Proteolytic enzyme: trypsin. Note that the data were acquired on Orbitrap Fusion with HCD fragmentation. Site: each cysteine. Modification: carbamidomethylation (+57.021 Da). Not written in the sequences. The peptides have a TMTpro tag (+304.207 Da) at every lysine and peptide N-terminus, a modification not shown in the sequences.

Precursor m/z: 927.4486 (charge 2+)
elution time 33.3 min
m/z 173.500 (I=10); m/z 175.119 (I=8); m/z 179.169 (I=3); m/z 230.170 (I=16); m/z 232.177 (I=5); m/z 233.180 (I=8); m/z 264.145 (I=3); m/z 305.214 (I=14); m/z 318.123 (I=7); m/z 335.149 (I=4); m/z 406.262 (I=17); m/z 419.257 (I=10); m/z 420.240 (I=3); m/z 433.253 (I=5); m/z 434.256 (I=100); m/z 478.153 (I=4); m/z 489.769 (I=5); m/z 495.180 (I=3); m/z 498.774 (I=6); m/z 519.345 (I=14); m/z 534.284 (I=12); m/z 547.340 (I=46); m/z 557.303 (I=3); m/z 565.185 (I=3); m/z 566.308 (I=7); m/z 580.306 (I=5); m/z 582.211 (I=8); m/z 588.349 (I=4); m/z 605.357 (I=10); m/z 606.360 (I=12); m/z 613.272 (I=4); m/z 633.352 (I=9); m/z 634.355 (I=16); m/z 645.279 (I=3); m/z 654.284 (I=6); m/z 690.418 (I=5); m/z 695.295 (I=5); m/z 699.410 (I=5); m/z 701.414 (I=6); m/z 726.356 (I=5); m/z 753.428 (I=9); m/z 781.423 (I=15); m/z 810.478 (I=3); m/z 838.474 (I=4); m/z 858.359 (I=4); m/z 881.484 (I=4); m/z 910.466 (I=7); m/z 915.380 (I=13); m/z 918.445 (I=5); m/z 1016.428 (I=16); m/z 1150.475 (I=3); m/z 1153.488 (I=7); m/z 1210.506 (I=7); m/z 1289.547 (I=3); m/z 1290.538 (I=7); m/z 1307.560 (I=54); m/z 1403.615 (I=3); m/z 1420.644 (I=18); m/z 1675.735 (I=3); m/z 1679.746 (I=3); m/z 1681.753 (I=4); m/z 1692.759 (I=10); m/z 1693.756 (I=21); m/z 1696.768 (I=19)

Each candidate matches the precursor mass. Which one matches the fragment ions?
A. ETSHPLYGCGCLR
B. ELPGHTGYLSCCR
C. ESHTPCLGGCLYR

Candidate B. A count of matched b and y ions gives 3 for A, 19 for B and 4 for C.

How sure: 99%
Ion assignments: b1 434.26 | y11 1307.56 | b2 547.34 | y12 1420.64 | a1 406.26 | y8 1016.43 | a2 519.35 | intact tag 305.21 | y7 915.38 | y4 582.21 | y1 175.12 | y11-NH3 1290.54 | y9 1153.49 | y2-NH3 318.12 | y10 1210.51 | y11 2+ 654.28 | b7 2+ 498.77 | b4 701.41 | b8 2+ 580.31 | b7-H2O 2+ 489.77 | p-H2O 2+ 918.45 | y5 695.30 | b5 838.47 | y6 858.36 | y2 335.15 | y3-NH3 478.15 | int PGHTGY 613.27 | a5 810.48 | y11-H2O 2+ 645.28 | y12-NH3 1403.62 | y11-H2O 1289.55 | y3 495.18 | y4-NH3 565.19